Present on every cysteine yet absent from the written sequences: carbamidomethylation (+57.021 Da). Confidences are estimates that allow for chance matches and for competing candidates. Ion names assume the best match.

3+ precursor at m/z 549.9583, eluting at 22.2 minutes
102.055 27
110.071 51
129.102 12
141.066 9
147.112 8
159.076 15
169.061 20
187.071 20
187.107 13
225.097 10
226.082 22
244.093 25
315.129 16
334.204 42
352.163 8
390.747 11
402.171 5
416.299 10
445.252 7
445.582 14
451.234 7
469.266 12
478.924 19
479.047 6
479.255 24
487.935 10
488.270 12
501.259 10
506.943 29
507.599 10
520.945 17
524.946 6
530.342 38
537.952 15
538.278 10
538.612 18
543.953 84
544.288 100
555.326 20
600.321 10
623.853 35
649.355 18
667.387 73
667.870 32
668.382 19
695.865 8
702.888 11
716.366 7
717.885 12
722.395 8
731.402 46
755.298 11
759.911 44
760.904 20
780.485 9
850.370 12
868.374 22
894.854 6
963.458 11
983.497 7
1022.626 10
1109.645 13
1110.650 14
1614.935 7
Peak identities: 544.288 -> parent-NH3 3+, 543.953 -> parent-H2O 3+, 110.071 -> Imm-H, 731.402 -> y13 2+, 759.911 -> y14 2+, 334.204 -> y5 2+, 530.342 -> y4, 623.853 -> y10 2+, 506.943 -> y14 3+, 102.055 -> a1, 244.093 -> b3, 868.374 -> b9, 226.082 -> b3-H2O, 169.061 -> b2-H2O, 555.326 -> y9 2+, 187.071 -> b2, 315.129 -> b4, 159.076 -> a2, 1110.650 -> y9 M+1, 1109.645 -> y9, 850.370 -> b9-H2O, 129.102 -> y1-H2O, 488.270 -> y13 3+ M+1, 702.888 -> y12 2+, 963.458 -> b10-H2O, 390.747 -> y6 2+, 755.298 -> b8, 416.299 -> y3, 487.935 -> y13 3+, 1022.626 -> y8, 225.097 -> int. SH, 780.485 -> y6, 147.112 -> y1, 722.395 -> y13-H2O 2+
Possible peptides:
1) (ac)-SGGASHSELIHNLRK	near certain, 99%
Mods: acetylation on the N-terminus
Elemental formula: C69H114N24O23
Theoretical neutral mass: 1646.8489 Da
Bonds covered: 13 of 14
Protein match: Protein-L-isoaspartate(D-aspartate) O-methyltransferase (PCMT1, P22061)
Order taken from the database: L13-R14

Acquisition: Source species: Homo sapiens. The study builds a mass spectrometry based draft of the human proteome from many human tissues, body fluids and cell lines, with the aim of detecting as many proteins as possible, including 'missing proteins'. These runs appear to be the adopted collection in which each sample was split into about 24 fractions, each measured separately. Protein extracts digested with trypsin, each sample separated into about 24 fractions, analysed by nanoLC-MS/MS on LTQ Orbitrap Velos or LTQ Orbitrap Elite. Digestion: trypsin. The data were collected using HCD fragmentation.